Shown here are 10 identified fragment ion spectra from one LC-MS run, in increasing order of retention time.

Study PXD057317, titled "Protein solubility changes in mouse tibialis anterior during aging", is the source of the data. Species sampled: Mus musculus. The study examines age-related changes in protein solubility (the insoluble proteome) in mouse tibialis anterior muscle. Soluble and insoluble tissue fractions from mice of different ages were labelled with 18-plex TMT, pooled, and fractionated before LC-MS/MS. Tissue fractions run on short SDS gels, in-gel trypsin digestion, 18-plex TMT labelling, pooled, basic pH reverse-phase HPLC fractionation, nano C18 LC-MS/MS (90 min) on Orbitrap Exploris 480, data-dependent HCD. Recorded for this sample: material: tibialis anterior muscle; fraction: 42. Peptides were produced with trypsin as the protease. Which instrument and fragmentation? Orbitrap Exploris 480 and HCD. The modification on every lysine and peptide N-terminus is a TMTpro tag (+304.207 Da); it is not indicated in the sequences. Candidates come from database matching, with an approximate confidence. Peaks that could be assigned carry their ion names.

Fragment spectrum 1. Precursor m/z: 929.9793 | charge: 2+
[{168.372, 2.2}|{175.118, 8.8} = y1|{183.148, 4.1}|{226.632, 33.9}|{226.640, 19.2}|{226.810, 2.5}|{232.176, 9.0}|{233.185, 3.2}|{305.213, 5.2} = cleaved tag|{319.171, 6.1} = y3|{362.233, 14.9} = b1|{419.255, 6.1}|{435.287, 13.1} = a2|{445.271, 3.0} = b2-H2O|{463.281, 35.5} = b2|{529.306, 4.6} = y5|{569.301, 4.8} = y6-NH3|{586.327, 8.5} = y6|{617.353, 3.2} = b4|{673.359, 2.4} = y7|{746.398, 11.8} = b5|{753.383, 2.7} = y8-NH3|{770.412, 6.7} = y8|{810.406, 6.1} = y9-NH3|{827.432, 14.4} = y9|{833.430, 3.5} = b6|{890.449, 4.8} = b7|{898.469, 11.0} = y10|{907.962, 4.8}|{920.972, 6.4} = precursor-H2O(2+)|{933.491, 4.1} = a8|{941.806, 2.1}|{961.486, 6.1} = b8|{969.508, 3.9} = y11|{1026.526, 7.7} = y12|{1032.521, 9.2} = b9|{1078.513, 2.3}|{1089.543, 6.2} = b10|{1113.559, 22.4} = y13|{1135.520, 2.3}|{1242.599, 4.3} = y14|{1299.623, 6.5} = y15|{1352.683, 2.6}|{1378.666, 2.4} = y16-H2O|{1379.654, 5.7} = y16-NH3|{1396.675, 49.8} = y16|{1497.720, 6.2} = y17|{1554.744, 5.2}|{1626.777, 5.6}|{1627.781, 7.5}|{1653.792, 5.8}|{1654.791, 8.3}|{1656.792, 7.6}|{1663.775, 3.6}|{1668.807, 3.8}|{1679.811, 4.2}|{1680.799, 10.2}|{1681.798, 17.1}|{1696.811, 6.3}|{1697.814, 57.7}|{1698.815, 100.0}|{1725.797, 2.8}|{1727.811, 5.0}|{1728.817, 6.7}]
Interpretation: GTPGESGAAGPSGPIGSR - 99%
Backbone bonds with an ion: 15 of 17 | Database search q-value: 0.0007 | Species: Mus musculus

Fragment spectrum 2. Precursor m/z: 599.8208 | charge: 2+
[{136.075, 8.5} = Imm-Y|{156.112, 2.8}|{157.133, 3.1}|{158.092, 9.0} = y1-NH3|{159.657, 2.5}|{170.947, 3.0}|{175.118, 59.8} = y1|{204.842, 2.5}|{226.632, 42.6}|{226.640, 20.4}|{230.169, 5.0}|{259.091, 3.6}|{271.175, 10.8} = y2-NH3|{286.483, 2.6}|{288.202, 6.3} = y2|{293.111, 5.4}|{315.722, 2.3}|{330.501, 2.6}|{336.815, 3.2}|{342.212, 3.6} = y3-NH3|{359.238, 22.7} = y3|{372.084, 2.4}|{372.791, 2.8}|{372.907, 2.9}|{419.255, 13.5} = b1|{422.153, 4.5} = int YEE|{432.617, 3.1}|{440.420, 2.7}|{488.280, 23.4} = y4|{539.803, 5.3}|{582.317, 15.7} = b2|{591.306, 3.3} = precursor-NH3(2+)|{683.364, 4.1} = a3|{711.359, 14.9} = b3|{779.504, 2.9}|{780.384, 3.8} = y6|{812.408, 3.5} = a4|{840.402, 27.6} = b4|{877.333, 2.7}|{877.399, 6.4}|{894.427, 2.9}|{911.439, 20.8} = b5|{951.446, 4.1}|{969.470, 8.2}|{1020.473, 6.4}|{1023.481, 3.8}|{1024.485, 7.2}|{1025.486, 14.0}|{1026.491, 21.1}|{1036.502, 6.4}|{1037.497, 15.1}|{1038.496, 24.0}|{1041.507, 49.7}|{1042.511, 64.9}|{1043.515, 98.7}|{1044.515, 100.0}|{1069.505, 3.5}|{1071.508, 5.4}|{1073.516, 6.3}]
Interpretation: NYEEALR - 99%
Backbone bonds with an ion: 6 of 6 | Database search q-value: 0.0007 | Species: Mus musculus

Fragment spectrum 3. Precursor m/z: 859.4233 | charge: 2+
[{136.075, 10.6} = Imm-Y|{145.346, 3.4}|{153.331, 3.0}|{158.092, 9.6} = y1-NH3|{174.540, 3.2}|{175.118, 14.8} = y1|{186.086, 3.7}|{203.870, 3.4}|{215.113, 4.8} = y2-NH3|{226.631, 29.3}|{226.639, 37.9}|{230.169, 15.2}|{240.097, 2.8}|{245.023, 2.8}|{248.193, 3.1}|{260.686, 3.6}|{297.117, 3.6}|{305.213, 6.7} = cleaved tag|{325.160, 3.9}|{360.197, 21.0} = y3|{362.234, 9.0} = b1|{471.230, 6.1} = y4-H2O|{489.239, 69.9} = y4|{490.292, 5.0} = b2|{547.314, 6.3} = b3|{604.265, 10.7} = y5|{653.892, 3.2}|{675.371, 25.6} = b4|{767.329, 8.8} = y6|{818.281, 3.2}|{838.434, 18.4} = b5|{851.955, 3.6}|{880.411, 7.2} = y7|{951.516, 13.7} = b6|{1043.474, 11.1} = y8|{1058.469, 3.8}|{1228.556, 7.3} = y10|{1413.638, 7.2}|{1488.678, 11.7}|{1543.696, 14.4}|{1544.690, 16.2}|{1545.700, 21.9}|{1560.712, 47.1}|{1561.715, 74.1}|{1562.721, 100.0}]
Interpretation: GQGQYLYDEQGR - 99%
Backbone bonds with an ion: 10 of 11 | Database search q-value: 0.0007 | Species: Mus musculus

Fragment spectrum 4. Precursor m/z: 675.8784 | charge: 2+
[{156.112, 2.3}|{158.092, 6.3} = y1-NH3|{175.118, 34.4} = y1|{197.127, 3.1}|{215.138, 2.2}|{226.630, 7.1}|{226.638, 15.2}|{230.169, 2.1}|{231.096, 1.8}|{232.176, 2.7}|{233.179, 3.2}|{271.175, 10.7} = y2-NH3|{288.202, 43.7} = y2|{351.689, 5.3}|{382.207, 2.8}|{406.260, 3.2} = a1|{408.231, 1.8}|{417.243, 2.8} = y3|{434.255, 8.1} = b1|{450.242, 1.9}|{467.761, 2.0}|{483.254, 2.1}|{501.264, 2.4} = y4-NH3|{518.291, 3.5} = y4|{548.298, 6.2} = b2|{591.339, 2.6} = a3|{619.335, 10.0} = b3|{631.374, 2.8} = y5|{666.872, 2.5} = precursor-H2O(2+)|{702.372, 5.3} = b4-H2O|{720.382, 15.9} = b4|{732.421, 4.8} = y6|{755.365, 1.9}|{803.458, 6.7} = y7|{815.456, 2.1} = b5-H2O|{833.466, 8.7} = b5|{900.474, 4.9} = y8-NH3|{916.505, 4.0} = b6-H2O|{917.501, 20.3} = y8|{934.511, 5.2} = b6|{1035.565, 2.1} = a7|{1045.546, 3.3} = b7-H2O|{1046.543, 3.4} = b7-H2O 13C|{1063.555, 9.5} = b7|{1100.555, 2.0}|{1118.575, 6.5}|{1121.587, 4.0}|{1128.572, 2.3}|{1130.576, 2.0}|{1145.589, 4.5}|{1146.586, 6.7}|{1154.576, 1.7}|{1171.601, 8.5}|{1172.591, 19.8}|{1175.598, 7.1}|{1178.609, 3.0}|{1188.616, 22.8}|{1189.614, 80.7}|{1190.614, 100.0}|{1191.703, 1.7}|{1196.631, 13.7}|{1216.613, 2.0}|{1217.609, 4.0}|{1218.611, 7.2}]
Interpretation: ENATLTELR - 99%
Backbone bonds with an ion: 8 of 8 | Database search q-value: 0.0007 | Species: Mus musculus

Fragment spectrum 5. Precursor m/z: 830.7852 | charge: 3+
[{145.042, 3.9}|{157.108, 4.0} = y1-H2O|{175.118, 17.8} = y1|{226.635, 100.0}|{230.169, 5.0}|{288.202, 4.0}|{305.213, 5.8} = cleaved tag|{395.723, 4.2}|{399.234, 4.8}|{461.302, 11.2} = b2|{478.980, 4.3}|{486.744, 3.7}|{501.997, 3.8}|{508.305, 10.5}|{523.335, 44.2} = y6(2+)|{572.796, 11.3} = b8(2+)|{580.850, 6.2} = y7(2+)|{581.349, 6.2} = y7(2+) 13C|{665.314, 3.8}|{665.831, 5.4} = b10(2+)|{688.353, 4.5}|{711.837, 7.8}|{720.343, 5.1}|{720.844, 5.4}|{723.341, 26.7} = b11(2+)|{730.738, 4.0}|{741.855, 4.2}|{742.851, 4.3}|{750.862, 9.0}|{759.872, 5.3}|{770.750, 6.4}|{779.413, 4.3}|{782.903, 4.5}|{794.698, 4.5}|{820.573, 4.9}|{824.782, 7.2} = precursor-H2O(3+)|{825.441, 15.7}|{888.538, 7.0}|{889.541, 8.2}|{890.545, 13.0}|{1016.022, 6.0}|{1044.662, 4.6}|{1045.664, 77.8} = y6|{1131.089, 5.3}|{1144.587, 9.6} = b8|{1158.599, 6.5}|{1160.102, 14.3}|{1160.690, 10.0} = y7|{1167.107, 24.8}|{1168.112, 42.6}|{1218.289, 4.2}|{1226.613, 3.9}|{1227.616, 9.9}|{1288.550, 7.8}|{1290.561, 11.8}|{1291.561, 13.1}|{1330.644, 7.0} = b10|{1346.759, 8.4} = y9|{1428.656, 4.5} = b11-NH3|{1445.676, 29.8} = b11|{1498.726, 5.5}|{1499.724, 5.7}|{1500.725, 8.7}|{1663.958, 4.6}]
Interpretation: GVPGREEDADDPEKIVR - 90%
Backbone bonds with an ion: 5 of 16 | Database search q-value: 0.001 | Species: Mus musculus

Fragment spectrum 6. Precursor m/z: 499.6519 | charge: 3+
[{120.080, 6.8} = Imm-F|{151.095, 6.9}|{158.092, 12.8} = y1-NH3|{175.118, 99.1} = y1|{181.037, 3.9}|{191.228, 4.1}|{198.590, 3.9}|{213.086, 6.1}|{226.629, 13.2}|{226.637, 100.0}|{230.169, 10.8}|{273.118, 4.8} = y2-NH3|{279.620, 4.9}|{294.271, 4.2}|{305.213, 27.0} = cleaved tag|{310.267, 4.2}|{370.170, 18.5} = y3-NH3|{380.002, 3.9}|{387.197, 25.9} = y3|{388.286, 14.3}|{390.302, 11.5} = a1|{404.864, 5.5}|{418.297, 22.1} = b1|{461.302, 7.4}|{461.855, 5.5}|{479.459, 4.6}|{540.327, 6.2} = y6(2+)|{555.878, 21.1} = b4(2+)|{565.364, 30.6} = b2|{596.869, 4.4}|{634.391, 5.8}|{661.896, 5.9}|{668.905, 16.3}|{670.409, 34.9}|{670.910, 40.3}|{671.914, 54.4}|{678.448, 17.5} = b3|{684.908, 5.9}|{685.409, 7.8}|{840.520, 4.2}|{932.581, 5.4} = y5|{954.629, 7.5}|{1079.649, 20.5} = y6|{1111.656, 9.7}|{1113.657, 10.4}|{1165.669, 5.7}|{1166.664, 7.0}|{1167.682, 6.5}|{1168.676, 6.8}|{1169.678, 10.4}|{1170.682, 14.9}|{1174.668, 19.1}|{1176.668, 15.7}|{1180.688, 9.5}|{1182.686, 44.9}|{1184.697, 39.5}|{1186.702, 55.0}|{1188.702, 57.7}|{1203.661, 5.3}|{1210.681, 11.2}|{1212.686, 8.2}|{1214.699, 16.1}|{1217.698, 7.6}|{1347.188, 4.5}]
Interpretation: IFIKPDR - 99%
Backbone bonds with an ion: 5 of 6 | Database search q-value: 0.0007 | Species: Mus musculus

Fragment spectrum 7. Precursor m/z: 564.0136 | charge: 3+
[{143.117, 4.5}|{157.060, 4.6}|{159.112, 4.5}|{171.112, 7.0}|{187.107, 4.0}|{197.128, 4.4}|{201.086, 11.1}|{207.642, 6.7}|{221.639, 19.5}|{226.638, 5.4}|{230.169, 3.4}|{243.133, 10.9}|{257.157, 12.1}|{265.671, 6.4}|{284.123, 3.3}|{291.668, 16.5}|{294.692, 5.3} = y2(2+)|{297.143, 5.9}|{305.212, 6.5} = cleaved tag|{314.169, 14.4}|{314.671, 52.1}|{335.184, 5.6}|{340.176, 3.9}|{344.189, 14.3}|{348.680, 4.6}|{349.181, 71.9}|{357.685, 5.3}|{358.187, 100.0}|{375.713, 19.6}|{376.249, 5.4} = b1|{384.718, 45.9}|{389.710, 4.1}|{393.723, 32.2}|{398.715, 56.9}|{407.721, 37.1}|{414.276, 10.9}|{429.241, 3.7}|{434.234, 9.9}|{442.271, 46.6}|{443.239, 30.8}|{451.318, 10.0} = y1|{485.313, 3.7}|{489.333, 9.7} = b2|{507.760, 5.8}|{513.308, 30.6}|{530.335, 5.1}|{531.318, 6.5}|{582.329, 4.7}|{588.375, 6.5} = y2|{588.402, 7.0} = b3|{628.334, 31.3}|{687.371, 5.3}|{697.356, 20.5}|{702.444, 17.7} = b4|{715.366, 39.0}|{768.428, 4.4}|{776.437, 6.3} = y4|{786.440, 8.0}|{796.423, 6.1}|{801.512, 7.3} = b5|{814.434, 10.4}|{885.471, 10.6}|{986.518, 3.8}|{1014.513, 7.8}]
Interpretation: AIVNVIGMHK - 90%
Backbone bonds with an ion: 8 of 9 | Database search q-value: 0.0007 | Species: Mus musculus

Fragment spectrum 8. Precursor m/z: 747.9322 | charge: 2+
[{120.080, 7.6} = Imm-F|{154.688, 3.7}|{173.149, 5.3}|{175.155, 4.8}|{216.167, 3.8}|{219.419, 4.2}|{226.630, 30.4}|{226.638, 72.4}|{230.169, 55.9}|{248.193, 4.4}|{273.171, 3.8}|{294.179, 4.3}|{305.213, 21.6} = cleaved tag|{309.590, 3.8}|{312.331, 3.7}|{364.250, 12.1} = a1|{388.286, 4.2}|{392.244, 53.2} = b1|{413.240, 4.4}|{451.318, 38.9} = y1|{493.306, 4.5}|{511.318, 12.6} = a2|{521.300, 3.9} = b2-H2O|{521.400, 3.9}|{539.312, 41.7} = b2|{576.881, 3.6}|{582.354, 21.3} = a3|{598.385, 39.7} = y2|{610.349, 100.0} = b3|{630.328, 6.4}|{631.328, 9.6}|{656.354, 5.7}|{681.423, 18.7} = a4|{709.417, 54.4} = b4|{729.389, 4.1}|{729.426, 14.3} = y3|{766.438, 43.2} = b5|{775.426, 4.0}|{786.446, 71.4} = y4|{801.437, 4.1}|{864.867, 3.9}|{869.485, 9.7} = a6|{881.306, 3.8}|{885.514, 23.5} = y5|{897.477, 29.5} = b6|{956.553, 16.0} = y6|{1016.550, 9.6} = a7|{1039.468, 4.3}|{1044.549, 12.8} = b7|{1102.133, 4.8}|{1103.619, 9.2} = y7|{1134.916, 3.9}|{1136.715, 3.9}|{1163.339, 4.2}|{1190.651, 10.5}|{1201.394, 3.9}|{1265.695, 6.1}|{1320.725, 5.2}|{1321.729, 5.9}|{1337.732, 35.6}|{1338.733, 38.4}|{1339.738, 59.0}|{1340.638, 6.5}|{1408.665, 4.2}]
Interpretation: SFAVGMFK - 99%
Backbone bonds with an ion: 7 of 7 | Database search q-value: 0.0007 | Species: Mus musculus

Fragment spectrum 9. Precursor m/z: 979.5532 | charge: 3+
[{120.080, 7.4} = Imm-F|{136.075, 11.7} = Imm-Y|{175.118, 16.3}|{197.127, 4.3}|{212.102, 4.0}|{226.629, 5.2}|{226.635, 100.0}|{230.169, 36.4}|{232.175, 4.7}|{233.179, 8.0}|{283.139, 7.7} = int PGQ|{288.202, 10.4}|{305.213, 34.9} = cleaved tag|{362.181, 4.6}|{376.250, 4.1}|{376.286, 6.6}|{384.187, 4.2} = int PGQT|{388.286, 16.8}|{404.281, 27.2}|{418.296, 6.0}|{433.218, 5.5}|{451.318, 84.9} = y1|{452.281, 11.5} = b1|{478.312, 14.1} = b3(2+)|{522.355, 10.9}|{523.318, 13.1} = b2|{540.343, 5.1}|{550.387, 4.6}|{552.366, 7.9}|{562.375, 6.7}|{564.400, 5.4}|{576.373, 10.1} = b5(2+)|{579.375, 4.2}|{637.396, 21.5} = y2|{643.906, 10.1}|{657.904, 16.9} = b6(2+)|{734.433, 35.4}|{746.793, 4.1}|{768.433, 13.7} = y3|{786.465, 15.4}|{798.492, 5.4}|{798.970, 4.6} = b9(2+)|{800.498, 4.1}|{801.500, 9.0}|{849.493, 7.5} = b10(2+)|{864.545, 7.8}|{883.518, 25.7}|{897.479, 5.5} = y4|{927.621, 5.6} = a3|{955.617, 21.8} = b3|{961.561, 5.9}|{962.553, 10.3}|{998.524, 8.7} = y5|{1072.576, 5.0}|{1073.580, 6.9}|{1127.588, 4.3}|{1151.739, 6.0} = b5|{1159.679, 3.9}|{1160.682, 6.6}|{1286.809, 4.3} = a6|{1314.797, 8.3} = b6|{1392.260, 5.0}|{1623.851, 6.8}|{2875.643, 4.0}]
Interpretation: FAKPVYPGQTLQTEMWK - 99%
Backbone bonds with an ion: 12 of 16 | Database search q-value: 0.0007 | Species: Mus musculus

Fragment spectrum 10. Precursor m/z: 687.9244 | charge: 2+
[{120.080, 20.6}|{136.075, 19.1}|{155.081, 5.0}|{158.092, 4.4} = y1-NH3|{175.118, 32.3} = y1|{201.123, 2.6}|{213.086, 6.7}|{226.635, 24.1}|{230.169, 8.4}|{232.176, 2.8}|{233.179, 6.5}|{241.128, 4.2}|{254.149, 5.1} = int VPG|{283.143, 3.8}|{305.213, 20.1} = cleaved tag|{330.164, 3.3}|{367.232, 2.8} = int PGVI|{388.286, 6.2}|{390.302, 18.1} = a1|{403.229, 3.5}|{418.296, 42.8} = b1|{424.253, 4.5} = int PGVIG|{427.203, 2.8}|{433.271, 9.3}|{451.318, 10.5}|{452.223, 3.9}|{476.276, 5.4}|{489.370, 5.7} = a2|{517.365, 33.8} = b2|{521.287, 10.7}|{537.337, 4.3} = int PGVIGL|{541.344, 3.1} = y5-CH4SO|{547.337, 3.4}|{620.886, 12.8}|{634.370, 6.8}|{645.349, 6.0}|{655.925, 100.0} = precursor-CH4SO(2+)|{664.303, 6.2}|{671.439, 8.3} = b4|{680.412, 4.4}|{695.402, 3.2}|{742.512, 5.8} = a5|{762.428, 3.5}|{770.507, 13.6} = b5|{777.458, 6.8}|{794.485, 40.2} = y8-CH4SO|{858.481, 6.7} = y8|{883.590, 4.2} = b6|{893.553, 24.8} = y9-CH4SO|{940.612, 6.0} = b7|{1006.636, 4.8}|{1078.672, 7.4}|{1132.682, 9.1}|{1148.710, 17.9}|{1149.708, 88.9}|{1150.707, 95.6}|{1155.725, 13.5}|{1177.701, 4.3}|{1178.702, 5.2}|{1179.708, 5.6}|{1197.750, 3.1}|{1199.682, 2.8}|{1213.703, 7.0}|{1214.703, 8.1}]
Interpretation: IVPGVIGLM[+15.9949]R - 99%
Backbone bonds with an ion: 7 of 9 | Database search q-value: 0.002 | Species: Mus musculus